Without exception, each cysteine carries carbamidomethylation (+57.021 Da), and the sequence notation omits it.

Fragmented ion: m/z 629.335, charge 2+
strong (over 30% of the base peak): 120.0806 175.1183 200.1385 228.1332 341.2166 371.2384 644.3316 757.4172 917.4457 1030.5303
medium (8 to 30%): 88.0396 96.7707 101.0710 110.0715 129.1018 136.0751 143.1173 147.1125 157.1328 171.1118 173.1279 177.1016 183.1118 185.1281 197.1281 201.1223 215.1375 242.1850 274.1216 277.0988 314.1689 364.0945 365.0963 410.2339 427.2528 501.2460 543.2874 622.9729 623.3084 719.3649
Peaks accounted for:
917.4457 → y8
200.1385 → a2
228.1332 → b2
371.2384 → y3
1030.5303 → y9
644.3316 → y6
757.4172 → y7
341.2166 → b3
175.1183 → y1
543.2874 → y5
215.1375 → int(LT)
274.1216 → int(LC)
197.1281 → int(PV)
501.2460 → b4
88.0396 → immonium D
Putative peptide: NLLCLTGDPVR
Confidence: 99%
Other possibilities: none in contention
Chemical formula: C53H92N16O17S
Share of listed intensity explained: 64%
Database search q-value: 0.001
Residues whose order the peaks leave open: N1-L2, G7-D8, P9-V10

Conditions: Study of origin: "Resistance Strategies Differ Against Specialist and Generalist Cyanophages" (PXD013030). Conditions of this sample: organism: Synechococcus; treatment: cyanophage infection. The peptides result from digestion with trypsin. Recorded with HCD fragmentation (instrument: Q Exactive).